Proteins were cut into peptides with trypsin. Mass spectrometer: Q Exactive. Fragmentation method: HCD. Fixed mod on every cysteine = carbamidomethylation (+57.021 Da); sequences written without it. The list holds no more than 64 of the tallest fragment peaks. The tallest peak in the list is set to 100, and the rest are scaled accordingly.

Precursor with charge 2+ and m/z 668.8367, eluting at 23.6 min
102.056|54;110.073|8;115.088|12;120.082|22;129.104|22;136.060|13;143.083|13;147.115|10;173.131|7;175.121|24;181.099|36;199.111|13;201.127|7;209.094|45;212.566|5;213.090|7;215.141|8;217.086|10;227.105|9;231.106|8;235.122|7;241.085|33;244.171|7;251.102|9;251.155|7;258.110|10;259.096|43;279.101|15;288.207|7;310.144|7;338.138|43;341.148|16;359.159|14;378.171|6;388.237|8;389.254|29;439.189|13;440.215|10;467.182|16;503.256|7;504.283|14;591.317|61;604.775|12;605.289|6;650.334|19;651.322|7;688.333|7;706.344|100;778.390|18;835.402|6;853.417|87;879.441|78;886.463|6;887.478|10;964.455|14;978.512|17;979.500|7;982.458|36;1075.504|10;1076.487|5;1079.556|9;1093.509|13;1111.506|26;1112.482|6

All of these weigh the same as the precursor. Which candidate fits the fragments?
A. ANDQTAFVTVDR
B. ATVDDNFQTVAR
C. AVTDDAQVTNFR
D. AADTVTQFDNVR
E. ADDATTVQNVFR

Option D.

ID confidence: 0.99
Peaks accounted for: 115.088 (a2) | 120.082 (imm F) | 143.083 (b2) | 175.121 (y1) | 258.110 (b3) | 341.148 (b4-H2O) | 359.159 (b4) | 388.237 (y3) | 440.215 (b5-H2O) | 503.256 (y4) | 650.334 (y5) | 778.390 (y6) | 879.441 (y7) | 978.512 (y8) | 1079.556 (y9)